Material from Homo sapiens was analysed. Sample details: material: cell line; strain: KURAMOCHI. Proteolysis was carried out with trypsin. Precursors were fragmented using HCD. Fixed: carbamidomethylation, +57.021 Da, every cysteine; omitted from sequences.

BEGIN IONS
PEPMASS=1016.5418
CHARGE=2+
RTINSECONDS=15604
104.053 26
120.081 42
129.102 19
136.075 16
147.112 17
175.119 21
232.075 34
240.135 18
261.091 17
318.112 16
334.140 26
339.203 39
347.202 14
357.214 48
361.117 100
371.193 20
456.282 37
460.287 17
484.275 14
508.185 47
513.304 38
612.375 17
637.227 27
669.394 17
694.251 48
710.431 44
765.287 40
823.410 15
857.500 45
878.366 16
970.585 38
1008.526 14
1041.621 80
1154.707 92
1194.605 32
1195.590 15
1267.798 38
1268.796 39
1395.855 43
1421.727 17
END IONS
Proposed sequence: (+43.01)-GMEFEGAIIALFHLLATR
Certainty: 99%
Chemical formula: C93H146N24O25S | Error: +3.9 ppm | Matched intensity: 70% | Source protein: Protein transport protein Sec61 subunit alpha isoform 1 (SEC61A1, P61619) | Location: 206-223 | Organism: Homo sapiens | Observed mass: 2031.069 Da | Order taken from the database: G1-M2, H13-L14, A16-T17
Annotated peaks: 361.117 = b3 | 1154.707 = y10 | 1041.621 = y9 | 694.251 = b6 | 508.185 = b4 | 857.500 = y7 | 710.431 = y6 | 1395.855 = y13 | 120.081 = imm. F | 765.287 = b7 | 1268.796 = y11 M+1 | 970.585 = y8 | 1267.798 = y11 | 232.075 = b2 | 637.227 = b5 | 334.140 = int. FEG | 104.053 = imm. M | 175.119 = y1 | 371.193 = int. EGAI | 261.091 = int. ME | 460.287 = y4 | 878.366 = b8 | 347.202 = y3